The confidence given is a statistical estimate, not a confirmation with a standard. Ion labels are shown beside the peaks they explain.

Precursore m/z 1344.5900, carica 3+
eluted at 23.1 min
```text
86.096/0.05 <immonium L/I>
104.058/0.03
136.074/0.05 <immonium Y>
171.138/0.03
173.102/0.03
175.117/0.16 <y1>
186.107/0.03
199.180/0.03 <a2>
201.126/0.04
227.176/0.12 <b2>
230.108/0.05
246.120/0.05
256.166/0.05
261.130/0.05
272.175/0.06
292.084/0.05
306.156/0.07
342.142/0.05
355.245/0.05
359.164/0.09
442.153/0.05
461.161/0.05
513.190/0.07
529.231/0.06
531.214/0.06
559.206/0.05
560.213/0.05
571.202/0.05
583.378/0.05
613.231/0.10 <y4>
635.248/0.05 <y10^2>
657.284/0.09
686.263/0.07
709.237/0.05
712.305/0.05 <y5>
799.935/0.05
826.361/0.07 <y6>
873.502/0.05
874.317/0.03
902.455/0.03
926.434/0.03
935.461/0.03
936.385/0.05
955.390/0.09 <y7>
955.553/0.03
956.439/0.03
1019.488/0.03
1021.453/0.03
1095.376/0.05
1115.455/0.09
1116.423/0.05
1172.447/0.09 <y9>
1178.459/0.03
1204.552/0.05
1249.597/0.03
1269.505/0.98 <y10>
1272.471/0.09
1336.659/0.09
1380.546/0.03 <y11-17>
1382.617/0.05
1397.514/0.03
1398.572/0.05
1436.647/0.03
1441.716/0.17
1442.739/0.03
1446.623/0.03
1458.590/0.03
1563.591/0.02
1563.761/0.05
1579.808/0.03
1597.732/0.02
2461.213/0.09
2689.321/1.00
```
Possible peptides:
1. ILVLGAAAEEVWGDEQSDFTC[+57.0215]NTQQPGC[+57.0215]ENVC[+57.0215]YDR, probability 60%
2. something else, probability 40%
Observed mass: 4030.748 Da

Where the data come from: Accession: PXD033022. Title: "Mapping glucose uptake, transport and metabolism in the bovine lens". Origin (species): Bos taurus. Lens regions micro-dissected, homogenised, SDS-PAGE; 53 kDa band excised, in-gel trypsin digestion; nano C18 LC-MS/MS on TripleTOF, data-dependent acquisition, ProteinPilot search against bovine UniProt. Peptides were produced with trypsin as the protease. Data acquired on TripleTOF 5600.